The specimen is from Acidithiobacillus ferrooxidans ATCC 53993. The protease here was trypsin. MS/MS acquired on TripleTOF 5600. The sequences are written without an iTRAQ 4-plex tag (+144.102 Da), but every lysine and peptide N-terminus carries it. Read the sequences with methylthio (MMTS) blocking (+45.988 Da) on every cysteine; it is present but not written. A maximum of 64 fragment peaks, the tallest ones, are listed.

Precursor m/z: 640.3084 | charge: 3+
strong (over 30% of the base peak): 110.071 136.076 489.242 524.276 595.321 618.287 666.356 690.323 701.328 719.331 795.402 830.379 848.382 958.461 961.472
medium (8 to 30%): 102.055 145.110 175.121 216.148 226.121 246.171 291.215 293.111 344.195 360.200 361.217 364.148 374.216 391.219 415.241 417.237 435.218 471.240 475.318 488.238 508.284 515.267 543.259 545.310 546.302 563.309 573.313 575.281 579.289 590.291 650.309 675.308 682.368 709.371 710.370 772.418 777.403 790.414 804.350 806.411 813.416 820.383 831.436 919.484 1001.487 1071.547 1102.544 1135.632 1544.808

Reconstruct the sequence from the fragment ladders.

The precursor is at m/z 640.3084, its charge is 3+, and its neutral mass is 1917.903 Da.

Beginning at water plus a proton (19.018), read the y ions from the C-terminus:
y1 175.121: +156.103 = R
y? 361.217: +186.096 = possibly W, or S + V (order not shown)
y? 524.276: +163.059 = Y
y? 595.321: +71.045 = A
y? 666.356: +71.035 = A
y? 795.402: +129.046 = E
y? 958.461: +163.059 = Y
y? 1071.547: +113.086 = L/I
From the last y ion to the whole peptide (MH+): 847.36 = unidentified residues

b series from the N-terminal end, starting value H+ (1.007):
b1 216.148: +215.141 = A with the terminal +144.10
b3 374.216: +158.068 = possibly A + S, or G + T (order not shown)
b4 489.242: +115.026 = D
b5 618.287: +129.045 = E
b6 719.331: +101.044 = T
b7 848.382: +129.051 = E
b8 961.472: +113.090 = L/I

Putting the steps together: A[158.068 Da]DETELYEAAY[186.096 Da]R. This is not a full sequence. L = Leu or Ile.

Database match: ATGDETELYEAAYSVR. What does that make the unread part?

158.068: TG, 158.069 by calculation
186.096: SV, 186.100 by calculation
Total: 1917.908 Da calculated, 1917.903 Da from the precursor.

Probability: 0.99
Explained peaks:
  102.055 immonium E
  136.076 immonium Y
  145.110 whole tag
  175.121 y1
  216.148 b1
  293.111 internal YE
  344.195 y3-NH3
  361.217 y3
  364.148 internal YEA
  374.216 b3
  471.240 b4-H2O
  489.242 b4
  524.276 y4
  590.291 a5
  595.321 y5
  618.287 b5
  666.356 y6
  701.328 b6-H2O
  719.331 b6
  777.403 y7-H2O
  795.402 y7
  820.383 a7
  830.379 b7-H2O
  848.382 b7
  958.461 y8
  961.472 b8
  1071.547 y9